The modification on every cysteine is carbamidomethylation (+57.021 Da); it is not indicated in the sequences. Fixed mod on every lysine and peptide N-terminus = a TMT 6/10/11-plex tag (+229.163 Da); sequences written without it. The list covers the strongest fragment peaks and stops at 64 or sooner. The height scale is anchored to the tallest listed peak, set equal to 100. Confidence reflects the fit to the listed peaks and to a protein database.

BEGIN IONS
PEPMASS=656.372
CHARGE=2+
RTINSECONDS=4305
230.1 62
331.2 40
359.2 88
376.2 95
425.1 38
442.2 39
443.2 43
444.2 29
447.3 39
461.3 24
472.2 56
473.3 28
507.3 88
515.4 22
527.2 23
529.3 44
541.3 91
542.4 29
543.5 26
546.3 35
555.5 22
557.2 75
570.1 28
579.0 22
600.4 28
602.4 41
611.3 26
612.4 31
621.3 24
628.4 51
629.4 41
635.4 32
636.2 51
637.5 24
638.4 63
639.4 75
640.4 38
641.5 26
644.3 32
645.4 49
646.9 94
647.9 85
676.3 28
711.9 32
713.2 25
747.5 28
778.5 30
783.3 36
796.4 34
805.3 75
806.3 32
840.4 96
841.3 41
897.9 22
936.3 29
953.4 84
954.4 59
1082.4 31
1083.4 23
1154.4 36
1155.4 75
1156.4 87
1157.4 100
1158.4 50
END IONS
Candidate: ELGFEMK
How sure: 99%
Modified residues: only the fixed ones; Formula: C54[13C]8H100N10[15N]2O16S; Matched intensity: 32%; Neutral mass: 1310.729 Da
Assignments:
m/z 840.4: y5
m/z 376.2: y1
m/z 359.2: b1
m/z 507.3: y2
m/z 953.4: y6
m/z 805.3: b5
m/z 954.4: y6 isotope
m/z 472.2: b2
m/z 636.2: y3
m/z 529.3: b3
m/z 841.3: y5 isotope
m/z 331.2: a1
m/z 783.3: y4
m/z 806.3: b5 isotope
m/z 936.3: b6
m/z 676.3: b4

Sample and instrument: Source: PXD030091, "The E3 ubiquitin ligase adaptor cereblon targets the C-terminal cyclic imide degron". The study covers Homo sapiens and Bos taurus. Experimental condition: strain: MM.1S; material: cells. The protease used was trypsin. For these measurements the instrument was Orbitrap Fusion Lumos and fragmentation was done by CID. Expect fragment mass errors of up to 0.5 m/z.